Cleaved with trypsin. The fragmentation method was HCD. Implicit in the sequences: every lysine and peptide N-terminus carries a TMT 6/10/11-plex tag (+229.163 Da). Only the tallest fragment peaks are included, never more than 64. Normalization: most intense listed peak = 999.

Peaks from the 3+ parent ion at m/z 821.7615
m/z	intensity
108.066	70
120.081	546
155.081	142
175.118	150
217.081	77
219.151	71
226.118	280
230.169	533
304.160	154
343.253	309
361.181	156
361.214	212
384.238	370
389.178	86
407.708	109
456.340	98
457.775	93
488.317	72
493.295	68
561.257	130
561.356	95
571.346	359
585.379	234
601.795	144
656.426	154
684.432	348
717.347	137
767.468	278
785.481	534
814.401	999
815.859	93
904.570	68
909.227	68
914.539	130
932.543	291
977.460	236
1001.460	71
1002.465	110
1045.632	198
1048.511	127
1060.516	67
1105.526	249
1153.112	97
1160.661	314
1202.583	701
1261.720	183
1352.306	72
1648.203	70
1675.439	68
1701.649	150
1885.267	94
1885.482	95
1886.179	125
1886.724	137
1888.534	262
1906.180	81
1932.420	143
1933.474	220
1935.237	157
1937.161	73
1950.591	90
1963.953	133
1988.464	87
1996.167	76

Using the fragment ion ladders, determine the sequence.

Precursor m/z 821.7615 at 3+ works out to 2462.263 Da neutral mass.

y series, C-terminal end first, starting from the mass of water plus a proton (19.018):
y1 175.118: +156.100 = R
y2 304.160: +129.042 = E
y 561.257: +257.097 = a gap (could be A + W, or E + Q, in either order)
y 717.347: +156.090 = a gap (could be R, or G + V, in either order)
y 814.401: +97.054 = P
y 977.460: +163.059 = Y
y 1048.511: +71.051 = A
y 1105.526: +57.015 = G
y 1202.583: +97.057 = P
From the final y ion to the full peptide (MH+): 1260.69 = a gap, not read here

Reading from the N-terminal end, the b series starts at a proton (1.007):
b1 361.214: +360.207 = M with the terminal +229.16
b3 571.346: +210.132 = a gap (could be L/I + P, in either order)
b4 684.432: +113.086 = L/I
b5 785.481: +101.049 = T
b6 932.543: +147.062 = F
b7 1045.632: +113.089 = L/I
b8 1160.661: +115.029 = D
b9 1261.720: +101.059 = T

So far the sequence reads M[210.132]LTFLDTPGAYP[156.090][257.097]ER, with masses in place of the unread parts. Read L as L or I.

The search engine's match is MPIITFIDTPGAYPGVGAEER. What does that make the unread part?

PI weighs 210.137, for the gap of 210.132.
GV weighs 156.090, for the gap of 156.090.
GAE weighs 257.101, for the gap of 257.097.
Total: 2462.272 Da calculated, 2462.263 Da from the precursor.

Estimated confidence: 90%
Matched peaks: imm(F) (120.081); int PG (155.081); y1 (175.118); int DT (217.081); int PGA (226.118); intact tag (230.169); y2 (304.160); b1 (361.214); y8^2 (407.708); y5 (561.257); b3 (571.346); y12^2 (601.795); b4 (684.432); y7 (717.347); b5-H2O (767.468); b5 (785.481); y8 (814.401); b6-H2O (914.539); b6 (932.543); y9 (977.460); b7 (1045.632); y10 (1048.511); y11 (1105.526); b8 (1160.661); y12 (1202.583); b9 (1261.720)